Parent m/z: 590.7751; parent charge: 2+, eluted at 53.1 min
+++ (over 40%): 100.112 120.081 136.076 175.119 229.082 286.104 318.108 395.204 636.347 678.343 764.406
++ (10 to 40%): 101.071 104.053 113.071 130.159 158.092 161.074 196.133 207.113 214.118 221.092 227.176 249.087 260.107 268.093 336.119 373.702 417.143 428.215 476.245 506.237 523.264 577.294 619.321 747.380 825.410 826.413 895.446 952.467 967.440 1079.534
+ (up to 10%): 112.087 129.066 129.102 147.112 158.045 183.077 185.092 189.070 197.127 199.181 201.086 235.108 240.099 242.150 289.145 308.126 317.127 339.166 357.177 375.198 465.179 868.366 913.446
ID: (ac)-DAGMQLQGYR
Confidence in the match: 0.99
Mods: acetylation on the N-terminus
Protein: Aspartate aminotransferase, mitochondrial (GOT2, P00505)
Protein positions: 171-180
Protein's organism: Homo sapiens
Order not shown by the fragments: G8-Y9
Peak identities: 101.071 imm(Q) | 104.053 imm(M) | 112.087 imm(R-NH3) | 129.066 int AG | 136.076 imm(Y) | 158.045 b1 | 158.092 y1-NH3 | 161.074 int GM-CO | 175.119 y1 | 189.070 int GM | 201.086 a2 | 221.092 int GY | 229.082 b2 | 242.150 int QL | 260.107 int MQ | 268.093 b3-H2O | 286.104 b3 | 317.127 int GMQ | 395.204 y3 | 417.143 b4 | 506.237 y4-NH3 | 523.264 y4 | 619.321 y5-NH3 | 636.347 y5 | 747.380 y6-NH3 | 764.406 y6 | 895.446 y7 | 952.467 y8

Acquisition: The material is from Homo sapiens. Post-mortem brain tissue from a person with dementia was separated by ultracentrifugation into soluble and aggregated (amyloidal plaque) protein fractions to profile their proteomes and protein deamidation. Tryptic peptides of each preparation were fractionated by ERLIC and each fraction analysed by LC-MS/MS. Experimental condition: run type: fraction series; material: post-mortem brain tissue; clinical group: dementia; fraction: ERLIC fraction 09. Digestion protease: trypsin. How were the ions fragmented? By HCD.